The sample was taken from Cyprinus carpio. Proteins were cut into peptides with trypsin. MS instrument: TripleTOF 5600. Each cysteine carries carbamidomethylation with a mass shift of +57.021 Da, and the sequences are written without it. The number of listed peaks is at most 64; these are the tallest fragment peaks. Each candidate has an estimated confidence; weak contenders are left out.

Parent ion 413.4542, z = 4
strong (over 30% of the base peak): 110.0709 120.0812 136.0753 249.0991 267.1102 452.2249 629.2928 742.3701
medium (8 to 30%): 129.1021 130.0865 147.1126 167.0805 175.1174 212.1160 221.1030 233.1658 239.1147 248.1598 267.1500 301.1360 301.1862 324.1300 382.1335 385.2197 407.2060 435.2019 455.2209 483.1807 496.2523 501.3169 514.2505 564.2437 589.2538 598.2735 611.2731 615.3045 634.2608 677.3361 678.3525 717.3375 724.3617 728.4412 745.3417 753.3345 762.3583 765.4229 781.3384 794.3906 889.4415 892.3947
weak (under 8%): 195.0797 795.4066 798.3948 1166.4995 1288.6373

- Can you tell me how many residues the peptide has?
  13 amino acid residues.

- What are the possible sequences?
  KGEHYFFIDEHTK (secure, 99%)

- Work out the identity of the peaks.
  y1 147.1126
y2 248.1598
y3 385.2197
y5 629.2928
y6 742.3701
y7 889.4415
b4 452.2249
b6 762.3583
b7²⁺ 455.2209
y1-H2O 129.1021
y1-NH3 130.0865
y4-H2O 496.2523
y5-H2O 611.2731
y6-H2O 724.3617
y12-NH3²⁺ 753.3345
b4-NH3 435.2019
b7-NH3 892.3947
internal-HT-H2O 221.1030
internal-HT 239.1147
internal-EH-H2O 249.0991
internal-EH 267.1102
internal-GEH 324.1300
internal-DEH 382.1335
internal-DEHT 483.1807
immonium H 110.0709
immonium F 120.0812
immonium Y 136.0753

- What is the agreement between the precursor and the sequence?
  A theoretical m/z of 413.4532 puts the error at +2.4 ppm.

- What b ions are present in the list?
  b4, b6 and b7.

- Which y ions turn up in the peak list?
  y1, y2, y3, y5, y6 and y7.

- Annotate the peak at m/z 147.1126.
  m/z: 147.1126 | Ion: y1 | Description: the last residue (K), charge 1+